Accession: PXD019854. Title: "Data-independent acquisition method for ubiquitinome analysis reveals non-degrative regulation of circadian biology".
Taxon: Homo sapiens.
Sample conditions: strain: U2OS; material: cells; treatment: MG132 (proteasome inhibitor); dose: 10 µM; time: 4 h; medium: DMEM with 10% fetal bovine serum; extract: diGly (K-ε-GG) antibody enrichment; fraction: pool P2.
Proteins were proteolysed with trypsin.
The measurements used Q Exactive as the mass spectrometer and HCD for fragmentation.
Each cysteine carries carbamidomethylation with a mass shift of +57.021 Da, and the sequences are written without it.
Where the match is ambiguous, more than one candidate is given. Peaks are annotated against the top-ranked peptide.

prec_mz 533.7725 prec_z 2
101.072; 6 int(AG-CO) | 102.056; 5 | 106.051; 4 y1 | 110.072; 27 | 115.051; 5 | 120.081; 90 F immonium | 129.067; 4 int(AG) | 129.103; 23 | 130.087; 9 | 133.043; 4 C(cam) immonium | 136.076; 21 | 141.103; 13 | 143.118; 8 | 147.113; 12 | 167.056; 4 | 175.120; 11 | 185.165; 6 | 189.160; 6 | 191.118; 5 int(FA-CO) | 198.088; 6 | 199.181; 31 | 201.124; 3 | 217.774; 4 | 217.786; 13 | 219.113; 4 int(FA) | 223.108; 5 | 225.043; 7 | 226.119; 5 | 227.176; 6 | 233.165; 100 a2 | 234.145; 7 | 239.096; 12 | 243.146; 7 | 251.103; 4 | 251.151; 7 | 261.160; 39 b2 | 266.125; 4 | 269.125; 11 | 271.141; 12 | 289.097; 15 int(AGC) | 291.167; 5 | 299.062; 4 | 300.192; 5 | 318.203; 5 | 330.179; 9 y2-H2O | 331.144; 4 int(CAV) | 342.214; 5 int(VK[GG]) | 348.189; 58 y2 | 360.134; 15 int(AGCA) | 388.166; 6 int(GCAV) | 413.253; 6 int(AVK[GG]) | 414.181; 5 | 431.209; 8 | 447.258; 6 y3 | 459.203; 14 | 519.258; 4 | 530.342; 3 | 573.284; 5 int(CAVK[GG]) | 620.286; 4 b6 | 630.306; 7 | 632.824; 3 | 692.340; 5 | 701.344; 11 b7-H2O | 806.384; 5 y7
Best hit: LFAGCAVK[GG]S (confident)
Modified residues: a diglycine remnant of ubiquitin on K8
Chemical formula: C46H75N13O14S
Monoisotopic mass: 1065.5277 Da
Precursor mass error: +2.6 ppm
Explained intensity: 53%
Bond coverage: 4 of 8
Measured neutral mass: 1065.530 Da